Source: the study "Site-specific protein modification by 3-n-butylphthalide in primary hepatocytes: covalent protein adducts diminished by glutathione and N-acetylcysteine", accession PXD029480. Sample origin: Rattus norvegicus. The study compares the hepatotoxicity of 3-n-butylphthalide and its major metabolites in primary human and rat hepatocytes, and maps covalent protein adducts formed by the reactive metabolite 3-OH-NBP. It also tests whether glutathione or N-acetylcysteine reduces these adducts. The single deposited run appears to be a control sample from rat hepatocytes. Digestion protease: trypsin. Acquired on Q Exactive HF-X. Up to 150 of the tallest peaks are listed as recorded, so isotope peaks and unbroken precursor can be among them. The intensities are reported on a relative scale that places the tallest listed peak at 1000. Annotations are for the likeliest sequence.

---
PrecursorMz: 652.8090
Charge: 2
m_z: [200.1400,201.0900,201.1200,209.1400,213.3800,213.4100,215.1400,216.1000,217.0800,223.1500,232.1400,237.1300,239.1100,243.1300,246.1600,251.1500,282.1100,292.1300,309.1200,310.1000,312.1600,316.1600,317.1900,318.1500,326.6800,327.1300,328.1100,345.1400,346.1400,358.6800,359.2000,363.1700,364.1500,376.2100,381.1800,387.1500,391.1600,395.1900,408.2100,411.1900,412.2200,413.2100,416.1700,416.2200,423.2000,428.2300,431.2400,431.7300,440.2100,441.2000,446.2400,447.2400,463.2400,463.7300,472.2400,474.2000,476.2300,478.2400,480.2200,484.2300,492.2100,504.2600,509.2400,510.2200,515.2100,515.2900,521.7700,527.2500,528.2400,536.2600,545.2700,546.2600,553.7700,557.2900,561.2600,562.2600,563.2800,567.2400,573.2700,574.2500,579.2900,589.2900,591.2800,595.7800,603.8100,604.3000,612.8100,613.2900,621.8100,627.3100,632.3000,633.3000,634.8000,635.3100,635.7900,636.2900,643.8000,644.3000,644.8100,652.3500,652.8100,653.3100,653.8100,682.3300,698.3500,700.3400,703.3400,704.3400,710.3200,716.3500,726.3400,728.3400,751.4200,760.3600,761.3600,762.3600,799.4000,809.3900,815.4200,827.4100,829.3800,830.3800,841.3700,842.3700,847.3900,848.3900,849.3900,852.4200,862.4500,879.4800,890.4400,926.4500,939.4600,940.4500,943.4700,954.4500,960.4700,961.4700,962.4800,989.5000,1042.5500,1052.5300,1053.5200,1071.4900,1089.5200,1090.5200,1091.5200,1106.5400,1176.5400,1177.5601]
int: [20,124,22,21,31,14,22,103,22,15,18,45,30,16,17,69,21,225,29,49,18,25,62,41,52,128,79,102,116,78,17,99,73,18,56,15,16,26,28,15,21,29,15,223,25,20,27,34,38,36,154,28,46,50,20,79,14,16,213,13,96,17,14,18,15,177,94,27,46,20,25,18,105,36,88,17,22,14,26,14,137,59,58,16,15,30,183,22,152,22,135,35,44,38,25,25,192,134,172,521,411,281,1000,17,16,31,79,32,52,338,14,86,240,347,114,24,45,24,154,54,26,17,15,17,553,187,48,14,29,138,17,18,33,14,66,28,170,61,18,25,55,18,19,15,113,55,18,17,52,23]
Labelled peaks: 246.1600 is y2 +AR | 317.1900 is y3 +A | 446.2400 is y4 +E | 561.2600 is y5 +D | 632.3000 is y6 +A | 703.3400 is y7 +A | 760.3600 is y8 +G | 847.3900 is y9 +S | 960.4700 is y10 +L | 1089.5200 is y11 +E | 545.2700 is y11++ | 1176.5400 is y12 +S | 216.1000 is b2 +QS | 345.1400 is b3 +E | 428.2300 is y4-H2O | 829.3800 is y9-H2O | 1071.4900 is y11-H2O | 536.2600 is y11-H2O++ | 327.1300 is b3-H2O | 328.1100 is b3-NH3 | 440.2100 is b4-H2O | 441.2000 is b4-NH3 | 527.2500 is b5-H2O | 528.2400 is b5-NH3 | 726.3400 is b8-H2O | 841.3700 is b9-H2O | 643.8000 is precursor-H2O++ | 652.8100 is precursor++ | 387.1500 is AADE internal | 447.2400 is y4 iso1 | 562.2600 is y5 iso1 | 633.3000 is y6 iso1 | 644.3000 is precursor-H2O++ iso1 | 653.3100 is precursor++ iso1 | 704.3400 is y7 iso1 | 761.3600 is y8 iso1 | 762.3600 is y8 iso2 | 830.3800 is y9-H2O iso1 | 842.3700 is b9-H2O iso1 | 848.3900 is y9 iso1 | 849.3900 is y9 iso2 | 961.4700 is y10 iso1 | 962.4800 is y10 iso2 | 1090.5200 is y11 iso1 | 1091.5200 is y11 iso2
Peptide candidates:
#1 QSELSGAADEAAR	99%
Modifications: none; Elemental formula: C51H85N17O23; Precursor error: +2.3 ppm; Share of listed intensity explained: 37%; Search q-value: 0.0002; Measured neutral mass: 1303.603 Da; Specificity: one end was not made by the enzyme; Order not shown by the fragments: A12-R13